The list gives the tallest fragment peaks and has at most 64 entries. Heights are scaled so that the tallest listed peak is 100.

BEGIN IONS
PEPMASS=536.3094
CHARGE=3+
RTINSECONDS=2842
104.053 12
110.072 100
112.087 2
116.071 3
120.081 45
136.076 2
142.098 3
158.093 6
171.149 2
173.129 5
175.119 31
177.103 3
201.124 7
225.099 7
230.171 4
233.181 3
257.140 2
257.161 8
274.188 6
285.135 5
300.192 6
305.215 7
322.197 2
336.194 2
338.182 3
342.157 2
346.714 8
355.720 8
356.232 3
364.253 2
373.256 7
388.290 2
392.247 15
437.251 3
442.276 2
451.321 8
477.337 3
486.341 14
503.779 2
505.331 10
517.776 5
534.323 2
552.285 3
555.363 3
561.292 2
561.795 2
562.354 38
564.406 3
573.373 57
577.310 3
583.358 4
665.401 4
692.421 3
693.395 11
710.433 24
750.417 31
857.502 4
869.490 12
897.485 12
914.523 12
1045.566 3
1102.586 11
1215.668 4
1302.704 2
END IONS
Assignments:
ion	m/z
immonium M	104.053
immonium H	110.072
immonium R-17	112.087
immonium F	120.081
y1-17	158.093
internal-SL-28	173.129
y1	175.119
internal-SL	201.124
internal-HS	225.099
internal-FH-28	257.140
y2-17	257.161
y2	274.188
internal-FH	285.135
internal-SLV	300.192
cleaved tag	305.215
internal-HSL	338.182
internal-GFH	342.157
y6-18^2	346.714
y6^2	355.720
y3-17	356.232
a1	364.253
y3	373.256
b1	392.247
internal-HSLV	437.251
a2	477.337
y4	486.341
b2	505.331
b7^2	517.776
b8-18^2	552.285
y5-18	555.363
b8^2	561.292
b8^2 13C	561.795
b3	562.354
y5	573.373
a4	665.401
y6-18	692.421
b4	693.395
y6	710.433
b5	750.417
y7	857.502
a6	869.490
b6	897.485
y8	914.523
y9	1045.566
y10	1102.586
y11	1215.668
Best candidate: (+304.21)-SLGMGFHSLVVR
P(correct): 99%
Modifications: a TMTpro tag on the N-terminus
Chemical formula: C66[13C]7H120N18[15N]2O18S
Precursor mass error: +4.8 ppm
Cleavages seen: 11 of 11
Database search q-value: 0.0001
Organism: Mus musculus
Order taken from the database: none

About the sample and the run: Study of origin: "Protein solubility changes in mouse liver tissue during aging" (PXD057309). The sample was sourced from Mus musculus. Sample conditions: run type: fraction series; material: liver; fraction: 15. Proteins were cut into peptides with trypsin. Spectra were recorded on Orbitrap Exploris 480 using HCD fragmentation.